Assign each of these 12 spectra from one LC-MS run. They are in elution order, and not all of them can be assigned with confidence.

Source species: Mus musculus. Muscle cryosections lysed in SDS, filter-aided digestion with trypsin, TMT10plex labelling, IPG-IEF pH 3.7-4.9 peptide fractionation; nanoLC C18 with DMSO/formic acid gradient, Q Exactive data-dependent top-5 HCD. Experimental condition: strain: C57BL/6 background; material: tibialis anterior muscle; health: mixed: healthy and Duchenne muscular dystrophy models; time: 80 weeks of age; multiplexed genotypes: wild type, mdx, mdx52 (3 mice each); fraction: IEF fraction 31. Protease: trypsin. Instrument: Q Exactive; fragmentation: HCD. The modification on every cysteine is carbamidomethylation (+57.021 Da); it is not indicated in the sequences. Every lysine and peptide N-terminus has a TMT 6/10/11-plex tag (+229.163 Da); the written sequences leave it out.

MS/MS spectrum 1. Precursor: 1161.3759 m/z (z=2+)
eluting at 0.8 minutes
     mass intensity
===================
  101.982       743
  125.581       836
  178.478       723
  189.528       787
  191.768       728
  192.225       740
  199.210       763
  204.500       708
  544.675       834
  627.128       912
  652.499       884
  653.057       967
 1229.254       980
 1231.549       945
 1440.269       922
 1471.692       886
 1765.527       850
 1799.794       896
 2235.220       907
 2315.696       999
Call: none found

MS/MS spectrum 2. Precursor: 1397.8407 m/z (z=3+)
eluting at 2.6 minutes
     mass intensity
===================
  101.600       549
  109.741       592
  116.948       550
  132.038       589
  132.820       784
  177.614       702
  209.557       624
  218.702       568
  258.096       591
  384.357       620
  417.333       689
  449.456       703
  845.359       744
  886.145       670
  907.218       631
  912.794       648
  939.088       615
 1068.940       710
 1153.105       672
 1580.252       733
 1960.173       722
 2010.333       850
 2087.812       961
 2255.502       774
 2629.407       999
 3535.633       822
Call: no confident match

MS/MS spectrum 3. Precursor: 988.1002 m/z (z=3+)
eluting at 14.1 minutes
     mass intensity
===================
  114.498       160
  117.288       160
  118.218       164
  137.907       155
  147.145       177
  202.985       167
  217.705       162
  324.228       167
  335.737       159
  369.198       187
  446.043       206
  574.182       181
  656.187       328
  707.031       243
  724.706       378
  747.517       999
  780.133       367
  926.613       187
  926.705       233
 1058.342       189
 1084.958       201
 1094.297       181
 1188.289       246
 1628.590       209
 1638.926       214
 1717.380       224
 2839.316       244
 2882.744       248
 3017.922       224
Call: no reliable match

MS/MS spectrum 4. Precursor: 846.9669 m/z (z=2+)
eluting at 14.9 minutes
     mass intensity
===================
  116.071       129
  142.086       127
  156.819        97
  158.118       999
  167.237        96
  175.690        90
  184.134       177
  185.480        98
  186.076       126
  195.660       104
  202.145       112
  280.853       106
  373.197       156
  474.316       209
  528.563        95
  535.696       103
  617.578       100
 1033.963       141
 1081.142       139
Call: no peptide assigned

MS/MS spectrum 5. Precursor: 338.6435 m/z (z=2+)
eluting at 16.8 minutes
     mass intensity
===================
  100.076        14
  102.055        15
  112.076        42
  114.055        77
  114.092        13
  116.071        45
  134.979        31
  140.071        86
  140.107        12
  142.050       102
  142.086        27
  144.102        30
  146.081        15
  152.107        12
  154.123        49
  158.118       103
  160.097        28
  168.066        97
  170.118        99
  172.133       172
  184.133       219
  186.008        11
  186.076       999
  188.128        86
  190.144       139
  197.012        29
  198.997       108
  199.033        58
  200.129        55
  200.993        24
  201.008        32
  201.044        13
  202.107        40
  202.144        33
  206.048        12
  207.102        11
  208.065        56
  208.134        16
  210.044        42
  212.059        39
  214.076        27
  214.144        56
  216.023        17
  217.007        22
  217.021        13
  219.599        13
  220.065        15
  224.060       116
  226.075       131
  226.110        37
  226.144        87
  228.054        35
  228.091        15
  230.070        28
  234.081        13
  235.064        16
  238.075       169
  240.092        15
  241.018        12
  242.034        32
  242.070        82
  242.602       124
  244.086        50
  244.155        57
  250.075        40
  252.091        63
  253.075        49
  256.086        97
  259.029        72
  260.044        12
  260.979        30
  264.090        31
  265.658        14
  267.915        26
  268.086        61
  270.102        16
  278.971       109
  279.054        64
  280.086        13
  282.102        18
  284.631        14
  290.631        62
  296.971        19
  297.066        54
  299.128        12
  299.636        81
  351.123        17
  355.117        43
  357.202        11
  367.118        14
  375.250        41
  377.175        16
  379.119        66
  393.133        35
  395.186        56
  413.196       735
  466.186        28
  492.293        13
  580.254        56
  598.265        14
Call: no confident match

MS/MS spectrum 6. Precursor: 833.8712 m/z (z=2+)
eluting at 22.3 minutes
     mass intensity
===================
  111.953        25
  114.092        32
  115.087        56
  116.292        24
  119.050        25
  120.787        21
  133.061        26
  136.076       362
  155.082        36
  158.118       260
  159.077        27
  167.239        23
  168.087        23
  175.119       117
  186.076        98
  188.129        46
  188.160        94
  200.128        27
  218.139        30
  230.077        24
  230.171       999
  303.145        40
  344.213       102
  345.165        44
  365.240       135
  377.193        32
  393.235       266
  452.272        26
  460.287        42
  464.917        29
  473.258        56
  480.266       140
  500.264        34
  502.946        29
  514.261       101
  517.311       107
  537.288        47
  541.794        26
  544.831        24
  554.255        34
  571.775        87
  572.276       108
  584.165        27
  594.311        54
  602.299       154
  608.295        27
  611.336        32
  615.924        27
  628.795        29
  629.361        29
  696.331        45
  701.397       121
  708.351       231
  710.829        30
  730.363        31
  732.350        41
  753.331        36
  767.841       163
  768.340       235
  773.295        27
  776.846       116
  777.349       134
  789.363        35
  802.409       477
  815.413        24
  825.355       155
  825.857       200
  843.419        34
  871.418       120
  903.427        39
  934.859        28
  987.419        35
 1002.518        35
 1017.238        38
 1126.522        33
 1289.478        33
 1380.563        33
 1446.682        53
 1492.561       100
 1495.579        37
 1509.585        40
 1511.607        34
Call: YSGGNYRDNYDN (0.90)
Fragment assignments:
| m/z | ion |
|---|---|
| 133.061 | y1 |
| 136.076 | immonium Y |
| 230.077 | y2-H2O |
| 230.171 | whole tag |
| 365.240 | a1 |
| 393.235 | b1 |
| 452.272 | a2 |
| 480.266 | b2 |
| 514.261 | b7++ |
| 537.288 | b3 |
| 571.775 | b8++ |
| 572.276 | b8++ isotope |
| 594.311 | b4 |
| 628.795 | b9++ |
| 708.351 | b5 |
| 767.841 | b11++ |
| 768.340 | b11++ isotope |
| 825.355 | precursor-NH3++ |
| 825.857 | precursor-NH3++ isotope |
| 843.419 | a6 |
| 871.418 | b6 |

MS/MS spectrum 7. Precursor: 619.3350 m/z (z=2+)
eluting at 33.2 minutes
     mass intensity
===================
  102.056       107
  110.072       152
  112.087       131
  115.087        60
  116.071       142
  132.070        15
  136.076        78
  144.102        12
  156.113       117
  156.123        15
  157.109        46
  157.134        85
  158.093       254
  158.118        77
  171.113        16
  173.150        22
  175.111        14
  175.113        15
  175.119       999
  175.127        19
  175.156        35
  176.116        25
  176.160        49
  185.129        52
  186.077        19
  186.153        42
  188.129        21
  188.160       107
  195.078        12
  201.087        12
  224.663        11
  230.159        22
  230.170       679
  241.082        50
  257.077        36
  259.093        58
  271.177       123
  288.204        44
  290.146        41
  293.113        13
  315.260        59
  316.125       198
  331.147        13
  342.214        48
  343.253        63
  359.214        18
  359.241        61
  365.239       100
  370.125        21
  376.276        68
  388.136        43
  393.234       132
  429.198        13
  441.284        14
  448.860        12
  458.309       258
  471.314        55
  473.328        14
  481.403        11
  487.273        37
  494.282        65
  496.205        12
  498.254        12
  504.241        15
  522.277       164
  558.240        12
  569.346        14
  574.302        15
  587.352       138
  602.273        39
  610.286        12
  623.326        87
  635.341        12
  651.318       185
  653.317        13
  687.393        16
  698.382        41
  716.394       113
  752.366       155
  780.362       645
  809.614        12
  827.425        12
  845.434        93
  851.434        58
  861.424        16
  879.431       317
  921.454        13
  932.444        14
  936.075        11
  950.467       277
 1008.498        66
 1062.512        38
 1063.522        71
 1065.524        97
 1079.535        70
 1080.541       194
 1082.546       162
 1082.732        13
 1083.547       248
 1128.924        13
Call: YEEEVALR (0.99)
Fragment assignments:
| m/z | ion |
|---|---|
| 102.056 | immonium E |
| 112.087 | immonium R-NH3 |
| 136.076 | immonium Y |
| 157.109 | y1-H2O |
| 157.134 | int AL-CO |
| 158.093 | y1-NH3 |
| 171.113 | int VA |
| 175.119 | y1 |
| 185.129 | int AL |
| 230.170 | whole tag |
| 241.082 | int EE-H2O |
| 259.093 | int EE |
| 271.177 | y2-NH3 |
| 288.204 | y2 |
| 342.214 | y3-NH3 |
| 359.241 | y3 |
| 365.239 | a1 |
| 370.125 | int EEE-H2O |
| 388.136 | int EEE |
| 393.234 | b1 |
| 429.198 | int EEVA |
| 441.284 | y4-NH3 |
| 458.309 | y4 |
| 494.282 | a2 |
| 522.277 | b2 |
| 569.346 | y5-H2O |
| 587.352 | y5 |
| 623.326 | a3 |
| 651.318 | b3 |
| 698.382 | y6-H2O |
| 716.394 | y6 |
| 752.366 | a4 |
| 780.362 | b4 |
| 827.425 | y7-H2O |
| 845.434 | y7 |
| 851.434 | a5 |
| 861.424 | b5-H2O |
| 879.431 | b5 |
| 950.467 | b6 |

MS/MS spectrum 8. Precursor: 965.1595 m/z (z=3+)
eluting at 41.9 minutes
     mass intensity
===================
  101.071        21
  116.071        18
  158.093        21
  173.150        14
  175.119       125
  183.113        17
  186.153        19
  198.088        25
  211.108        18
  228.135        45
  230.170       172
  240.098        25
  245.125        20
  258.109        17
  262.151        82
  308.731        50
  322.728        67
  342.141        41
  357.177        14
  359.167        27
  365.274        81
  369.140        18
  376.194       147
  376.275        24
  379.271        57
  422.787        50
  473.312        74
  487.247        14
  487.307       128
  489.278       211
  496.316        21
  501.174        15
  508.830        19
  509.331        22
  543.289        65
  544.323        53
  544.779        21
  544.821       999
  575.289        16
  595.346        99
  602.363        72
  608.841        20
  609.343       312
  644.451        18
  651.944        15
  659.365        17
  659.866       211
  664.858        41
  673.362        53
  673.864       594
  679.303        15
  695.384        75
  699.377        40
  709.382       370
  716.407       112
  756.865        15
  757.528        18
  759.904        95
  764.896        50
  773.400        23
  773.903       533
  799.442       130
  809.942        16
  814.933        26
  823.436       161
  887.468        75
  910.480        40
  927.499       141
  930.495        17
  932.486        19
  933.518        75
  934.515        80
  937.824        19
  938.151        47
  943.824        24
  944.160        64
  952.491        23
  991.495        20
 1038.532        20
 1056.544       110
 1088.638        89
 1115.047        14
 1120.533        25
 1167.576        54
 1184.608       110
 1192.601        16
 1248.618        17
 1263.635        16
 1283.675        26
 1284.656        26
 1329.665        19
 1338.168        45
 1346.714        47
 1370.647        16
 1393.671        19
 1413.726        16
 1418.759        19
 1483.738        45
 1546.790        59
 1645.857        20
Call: GKLSEDEEAEVQEQM[+15.9949]NLLNSR (0.99)
Fragment assignments:
| m/z | ion |
|---|---|
| 101.071 | immonium Q |
| 158.093 | y1-NH3 |
| 175.119 | y1 |
| 228.135 | int VQ |
| 230.170 | whole tag |
| 240.098 | int QE-H2O |
| 245.125 | y2-NH3 |
| 258.109 | int QE |
| 262.151 | y2 |
| 322.728 | b2++ |
| 357.177 | int EVQ |
| 359.167 | y3-NH3 |
| 376.194 | y3 |
| 379.271 | b3++ |
| 422.787 | b4++ |
| 487.247 | y8-H2O++ |
| 487.307 | b5++ |
| 489.278 | y4 |
| 544.821 | b6++ |
| 602.363 | y5 |
| 609.343 | b7++ |
| 644.451 | b2 |
| 664.858 | b8-H2O++ |
| 673.864 | b8++ |
| 699.377 | y6-NH3 |
| 709.382 | b9++ |
| 716.407 | y6 |
| 757.528 | b3 |
| 764.896 | b10-H2O++ |
| 773.903 | b10++ |
| 799.442 | y7-CH4SO |
| 814.933 | b11-NH3++ |
| 823.436 | b11++ |
| 887.468 | b12++ |
| 927.499 | y8-CH4SO |
| 943.824 | precursor-CH4SO+++ |
| 944.160 | precursor-CH4SO+++ isotope |
| 991.495 | y8 |
| 1056.544 | y9-CH4SO |
| 1088.638 | b6 |
| 1120.533 | y9 |
| 1184.608 | y10-CH4SO |
| 1283.675 | y11-CH4SO |
| 1329.665 | y11-H2O |
| 1346.714 | b8 |
| 1546.790 | b10 |
| 1645.857 | b11 |

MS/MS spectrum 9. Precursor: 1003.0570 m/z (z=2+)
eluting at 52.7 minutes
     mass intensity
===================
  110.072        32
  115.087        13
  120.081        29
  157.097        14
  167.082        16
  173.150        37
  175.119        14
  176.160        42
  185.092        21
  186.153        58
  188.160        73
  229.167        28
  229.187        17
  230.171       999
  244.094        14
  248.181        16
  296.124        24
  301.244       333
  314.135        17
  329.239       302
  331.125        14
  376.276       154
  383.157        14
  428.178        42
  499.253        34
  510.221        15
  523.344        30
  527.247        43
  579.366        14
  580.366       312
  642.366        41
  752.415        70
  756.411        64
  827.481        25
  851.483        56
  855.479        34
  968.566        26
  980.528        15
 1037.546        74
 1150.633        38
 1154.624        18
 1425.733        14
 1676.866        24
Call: VPSENVLGEVGDGFK (0.99)
Fragment assignments:
| m/z | ion |
|---|---|
| 120.081 | immonium F |
| 157.097 | int VG |
| 167.082 | int PS-H2O |
| 185.092 | int PS |
| 230.171 | whole tag |
| 244.094 | int EN |
| 296.124 | int PSE-H2O |
| 301.244 | a1 |
| 314.135 | int PSE |
| 329.239 | b1 |
| 331.125 | int SEN |
| 376.276 | y1 |
| 428.178 | int PSEN |
| 523.344 | y2 |
| 527.247 | int PSENV |
| 580.366 | y3 |
| 642.366 | b4 |
| 752.415 | y5 |
| 756.411 | b5 |
| 827.481 | a6 |
| 851.483 | y6 |
| 855.479 | b6 |
| 968.566 | b7 |
| 980.528 | y7 |
| 1037.546 | y8 |
| 1150.633 | y9 |
| 1154.624 | b9 |
| 1425.733 | b12 |
| 1676.866 | y14 |

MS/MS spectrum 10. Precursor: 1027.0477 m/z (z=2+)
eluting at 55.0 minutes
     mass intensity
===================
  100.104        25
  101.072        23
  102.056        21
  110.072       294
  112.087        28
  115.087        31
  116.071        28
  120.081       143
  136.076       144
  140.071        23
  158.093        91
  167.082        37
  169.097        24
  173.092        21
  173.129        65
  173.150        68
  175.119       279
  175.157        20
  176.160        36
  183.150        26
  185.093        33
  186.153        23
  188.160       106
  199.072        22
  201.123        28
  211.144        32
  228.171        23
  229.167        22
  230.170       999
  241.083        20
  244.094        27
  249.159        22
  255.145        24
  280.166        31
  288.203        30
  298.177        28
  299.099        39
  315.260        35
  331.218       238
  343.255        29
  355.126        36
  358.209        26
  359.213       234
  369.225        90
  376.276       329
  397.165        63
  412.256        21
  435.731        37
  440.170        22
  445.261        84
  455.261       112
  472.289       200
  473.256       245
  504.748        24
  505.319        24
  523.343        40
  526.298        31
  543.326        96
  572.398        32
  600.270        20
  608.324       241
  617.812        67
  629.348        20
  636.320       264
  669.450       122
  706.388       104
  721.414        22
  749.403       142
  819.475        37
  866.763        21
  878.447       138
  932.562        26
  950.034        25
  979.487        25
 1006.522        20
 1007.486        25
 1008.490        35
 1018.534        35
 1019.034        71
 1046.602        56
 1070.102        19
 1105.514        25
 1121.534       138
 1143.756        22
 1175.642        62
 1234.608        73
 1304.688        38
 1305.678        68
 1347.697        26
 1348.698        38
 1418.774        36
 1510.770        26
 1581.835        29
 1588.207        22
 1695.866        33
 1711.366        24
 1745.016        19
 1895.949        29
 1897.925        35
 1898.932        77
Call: ENYLEENLLYAPSLR (0.99)
Fragment assignments:
| m/z | ion |
|---|---|
| 102.056 | immonium E |
| 112.087 | immonium R-NH3 |
| 136.076 | immonium Y |
| 158.093 | y1-NH3 |
| 167.082 | int PS-H2O |
| 169.097 | int AP |
| 173.129 | int SL-CO |
| 175.119 | y1 |
| 185.093 | int PS |
| 201.123 | int SL |
| 230.170 | whole tag |
| 244.094 | int EN |
| 280.166 | int PSL-H2O |
| 288.203 | y2 |
| 298.177 | int PSL |
| 331.218 | a1 |
| 358.209 | y3-NH3 |
| 359.213 | b1 |
| 445.261 | a2 |
| 455.261 | y4-NH3 |
| 472.289 | y4 |
| 473.256 | b2 |
| 526.298 | y5-NH3 |
| 543.326 | y5 |
| 608.324 | a3 |
| 636.320 | b3 |
| 706.388 | y6 |
| 721.414 | a4 |
| 749.403 | b4 |
| 819.475 | y7 |
| 878.447 | b5 |
| 932.562 | y8 |
| 1007.486 | b6 |
| 1018.534 | precursor-NH3++ |
| 1019.034 | precursor-NH3++ isotope |
| 1046.602 | y9 |
| 1121.534 | b7 |
| 1175.642 | y10 |
| 1234.608 | b8 |
| 1304.688 | y11 |
| 1347.697 | b9 |
| 1348.698 | b9 isotope |
| 1510.770 | b10 |

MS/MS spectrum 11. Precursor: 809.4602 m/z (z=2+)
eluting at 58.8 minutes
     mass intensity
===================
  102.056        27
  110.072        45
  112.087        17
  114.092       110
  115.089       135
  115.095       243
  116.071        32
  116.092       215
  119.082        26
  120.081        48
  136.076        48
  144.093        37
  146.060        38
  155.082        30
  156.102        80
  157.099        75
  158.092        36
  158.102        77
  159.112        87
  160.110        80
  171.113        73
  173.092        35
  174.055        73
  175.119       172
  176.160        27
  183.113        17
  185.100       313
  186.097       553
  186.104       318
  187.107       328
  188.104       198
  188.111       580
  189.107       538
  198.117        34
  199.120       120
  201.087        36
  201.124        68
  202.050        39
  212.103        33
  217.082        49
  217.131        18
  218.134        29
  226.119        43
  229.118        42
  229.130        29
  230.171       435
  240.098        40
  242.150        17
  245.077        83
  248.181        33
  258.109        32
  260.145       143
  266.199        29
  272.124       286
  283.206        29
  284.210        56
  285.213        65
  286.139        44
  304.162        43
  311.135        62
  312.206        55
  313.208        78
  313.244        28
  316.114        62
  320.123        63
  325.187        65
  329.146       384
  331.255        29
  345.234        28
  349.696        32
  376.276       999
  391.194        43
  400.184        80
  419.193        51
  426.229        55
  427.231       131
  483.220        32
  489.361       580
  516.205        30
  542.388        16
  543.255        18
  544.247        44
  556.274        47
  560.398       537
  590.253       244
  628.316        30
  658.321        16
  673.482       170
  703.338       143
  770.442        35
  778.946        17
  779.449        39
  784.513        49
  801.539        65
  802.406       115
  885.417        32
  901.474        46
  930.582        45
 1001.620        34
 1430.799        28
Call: unidentified

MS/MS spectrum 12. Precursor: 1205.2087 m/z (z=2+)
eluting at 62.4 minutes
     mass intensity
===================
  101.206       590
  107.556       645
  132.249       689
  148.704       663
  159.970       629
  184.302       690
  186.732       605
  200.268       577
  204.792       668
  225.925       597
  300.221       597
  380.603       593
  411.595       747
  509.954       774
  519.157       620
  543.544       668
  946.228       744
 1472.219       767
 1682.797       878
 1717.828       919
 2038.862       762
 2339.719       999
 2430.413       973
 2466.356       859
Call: none found